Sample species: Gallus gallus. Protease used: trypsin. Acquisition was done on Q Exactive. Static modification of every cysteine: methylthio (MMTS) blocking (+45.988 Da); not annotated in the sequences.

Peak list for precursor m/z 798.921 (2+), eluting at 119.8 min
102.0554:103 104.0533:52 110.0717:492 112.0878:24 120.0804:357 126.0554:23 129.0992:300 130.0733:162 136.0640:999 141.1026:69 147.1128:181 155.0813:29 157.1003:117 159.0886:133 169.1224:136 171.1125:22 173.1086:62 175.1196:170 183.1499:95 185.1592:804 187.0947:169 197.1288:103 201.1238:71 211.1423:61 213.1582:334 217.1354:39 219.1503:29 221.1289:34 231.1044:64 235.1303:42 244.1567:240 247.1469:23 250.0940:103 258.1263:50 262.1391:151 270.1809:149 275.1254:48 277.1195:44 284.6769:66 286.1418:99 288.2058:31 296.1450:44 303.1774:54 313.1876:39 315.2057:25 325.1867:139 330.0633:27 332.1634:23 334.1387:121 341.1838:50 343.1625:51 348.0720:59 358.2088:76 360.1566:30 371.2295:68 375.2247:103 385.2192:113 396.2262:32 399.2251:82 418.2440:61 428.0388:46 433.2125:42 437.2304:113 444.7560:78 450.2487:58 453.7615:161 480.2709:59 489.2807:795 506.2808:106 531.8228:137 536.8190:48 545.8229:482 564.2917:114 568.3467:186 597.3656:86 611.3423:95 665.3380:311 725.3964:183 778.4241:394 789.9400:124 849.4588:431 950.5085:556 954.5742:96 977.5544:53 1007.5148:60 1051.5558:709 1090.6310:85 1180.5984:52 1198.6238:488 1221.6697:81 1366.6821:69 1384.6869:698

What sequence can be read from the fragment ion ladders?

Precursor m/z 798.921, charge 2+, neutral mass 1595.827 Da.

y series (read from the C-terminus; start 19.018, water plus a proton):
y1 175.1196: +156.1018 = R
y2 303.1774: +128.0578 = Q
y3 450.2487: +147.0713 = F
y4 564.2917: +114.0430 = N
y5 665.3380: +101.0463 = T
y6 778.4241: +113.0861 = L/I
y7 849.4588: +71.0347 = A
y8 950.5085: +101.0497 = T
y9 1051.5558: +101.0473 = T
y10 1198.6238: +147.0680 = F
y? 1384.6869: +186.0631 = possibly W, or A + D, or E + G
Delta (MH+ - last y): 212.15 = possibly L/I + V

The b-ion series, read from the N-terminus, with a start of 1.007 (one proton):
b2 213.1582: +212.1509 = possibly L/I + V
b3 270.1809: +57.0227 = G
b4 399.2251: +129.0442 = E

What the steps support is {212.1509}GEFTTALTNFQR; they leave the rest open. Leu and Ile weigh the same, so both are written L.

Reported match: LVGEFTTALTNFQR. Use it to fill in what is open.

Gap 212.1509 -> LV (212.152)
The whole peptide comes to 1595.831 Da, against 1595.827 measured.

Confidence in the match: 0.99
Peaks accounted for:
m/z 102.0554: immonium E
m/z 112.0878: immonium R-NH3
m/z 120.0804: immonium F
m/z 175.1196: y1
m/z 213.1582: b2
m/z 270.1809: b3
m/z 286.1418: VGE internal
m/z 303.1774: y2
m/z 334.1387: GEF internal
m/z 371.2295: a4
m/z 399.2251: b4
m/z 433.2125: VGEF internal
m/z 450.2487: y3
m/z 564.2917: y4
m/z 665.3380: y5
m/z 778.4241: y6
m/z 849.4588: y7
m/z 950.5085: y8
m/z 1051.5558: y9
m/z 1198.6238: y10
m/z 1366.6821: y12-H2O
m/z 1384.6869: y12